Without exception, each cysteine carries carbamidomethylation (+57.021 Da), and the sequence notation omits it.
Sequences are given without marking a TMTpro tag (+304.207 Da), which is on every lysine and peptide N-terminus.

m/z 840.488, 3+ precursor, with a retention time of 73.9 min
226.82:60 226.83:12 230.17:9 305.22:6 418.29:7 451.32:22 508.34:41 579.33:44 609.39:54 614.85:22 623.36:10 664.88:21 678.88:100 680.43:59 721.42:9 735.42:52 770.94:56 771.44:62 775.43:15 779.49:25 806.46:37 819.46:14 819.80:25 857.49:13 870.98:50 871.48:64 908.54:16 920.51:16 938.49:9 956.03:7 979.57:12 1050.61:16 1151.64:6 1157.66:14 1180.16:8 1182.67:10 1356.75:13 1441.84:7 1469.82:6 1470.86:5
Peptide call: RLSGPLGGDAQIAAEVATGK
Est. probability: 0.99
PTMs: only the fixed ones
Elemental formula: C97[13C]14H189N27[15N]4O34
Monoisotopic mass: 2518.4364 Da
Bonds covered: 11 of 19
From protein: Methylglyoxal synthase (mgsA, Q6MIV1)
Position in protein: 57-76
Organism: Bdellovibrio bacteriovorus
Fragment ions:
678.88  b11(2+)
871.48  b15(2+)+i
771.44  b13(2+)+i
680.43  y4
770.94  b13(2+)
609.39  y3
735.42  b12(2+)
870.98  b15(2+)
579.33  b9(2+)
508.34  y2
806.46  b14(2+)
779.49  y5
451.32  y1
614.85  b10(2+)
1050.61  y8
920.51  b16(2+)
908.54  y6
1157.66  b9
1356.75  b11
979.57  y7
1441.84  a12
956.03  b17(2+)
305.22  cleaved tag
1469.82  b12

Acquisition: Sample organism: Bdellovibrio bacteriovorus HD100. The sample: strain: HD100 and K-12 MG1655; material: cell pellet; genotype: wild type; medium: Ca/HEPES buffer. Digestion was done with trypsin. Measured on Orbitrap Fusion Lumos.